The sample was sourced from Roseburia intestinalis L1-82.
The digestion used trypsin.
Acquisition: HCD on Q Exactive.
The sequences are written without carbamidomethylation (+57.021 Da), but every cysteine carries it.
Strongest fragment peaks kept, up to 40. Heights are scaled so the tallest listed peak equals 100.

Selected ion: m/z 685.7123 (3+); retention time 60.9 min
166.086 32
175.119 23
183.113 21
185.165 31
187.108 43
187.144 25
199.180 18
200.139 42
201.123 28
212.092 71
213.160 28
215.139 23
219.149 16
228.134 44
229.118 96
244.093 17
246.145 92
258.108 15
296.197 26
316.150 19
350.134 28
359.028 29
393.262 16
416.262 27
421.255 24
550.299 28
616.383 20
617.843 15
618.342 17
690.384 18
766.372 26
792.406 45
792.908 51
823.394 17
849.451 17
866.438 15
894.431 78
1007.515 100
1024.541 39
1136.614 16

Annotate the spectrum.
y2 = 246.15 | b2 = 213.16 | b4 = 421.26 | b5 = 550.30 | b7 = 766.37 | b8 = 823.39 | b9 = 894.43 | b10 = 1007.52 | b12^2 = 617.84 | b15^2 = 792.41 | y2-H2O = 228.13 | y2-NH3 = 229.12 | a2 = 185.17 | a4 = 393.26 | a9 = 866.44 | int. DGA = 244.09 | int. SDL = 316.15 | int. FSD = 350.13 | b12^2 iso1 = 618.34 | b15^2 iso1 = 792.91

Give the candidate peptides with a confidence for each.
1) VLAHETDGALKVFSDLLNI [99%]

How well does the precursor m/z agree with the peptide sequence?
Taking 685.7089 as the calculated m/z, the error equals +5.0 ppm.

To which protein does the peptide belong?
Glucose-6-phosphate isomerase (pgi, C7GBK3), residues 529 to 547.